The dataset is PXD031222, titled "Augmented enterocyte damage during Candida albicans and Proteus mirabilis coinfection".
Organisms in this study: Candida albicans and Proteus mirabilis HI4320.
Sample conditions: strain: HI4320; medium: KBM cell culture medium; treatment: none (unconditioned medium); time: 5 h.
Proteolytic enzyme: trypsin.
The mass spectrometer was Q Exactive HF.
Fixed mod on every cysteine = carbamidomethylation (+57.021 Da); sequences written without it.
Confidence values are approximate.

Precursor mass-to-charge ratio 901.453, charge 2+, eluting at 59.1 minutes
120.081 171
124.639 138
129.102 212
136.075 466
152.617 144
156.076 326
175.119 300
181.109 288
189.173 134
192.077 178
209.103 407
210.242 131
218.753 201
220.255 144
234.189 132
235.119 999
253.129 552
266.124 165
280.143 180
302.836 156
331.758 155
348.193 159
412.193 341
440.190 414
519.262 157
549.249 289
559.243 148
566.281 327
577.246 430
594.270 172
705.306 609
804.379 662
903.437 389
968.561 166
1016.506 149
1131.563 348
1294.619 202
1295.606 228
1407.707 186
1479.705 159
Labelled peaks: y2 +HP (253.13), b4 (440.19), b5 +H (577.25), b6 +Q (705.31), b7 +V (804.38), b8 +V (903.44), b10 +ID (1131.56), b10^2+ (566.28), b11 +Y (1294.62), b12 +L (1407.71), y2-H2O (235.12), b5-H2O (559.24), a4 (412.19), a5 (549.25), internal-AH-CO (181.11), internal-AH (209.10), internal-HQ (266.12), internal-AAH (280.14), internal-YLA (348.19), imm. Y (136.08)
Match: TSNHHQVVIDYLAAHP, 0.99
Chemical formula: C80H120N24O24; Calculated monoisotopic mass: 1800.8907 Da; Cleavages seen: 9 of 15; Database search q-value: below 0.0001; Organism: Proteus mirabilis; Order taken from the database: T1-H4, I9-D10, H15-P16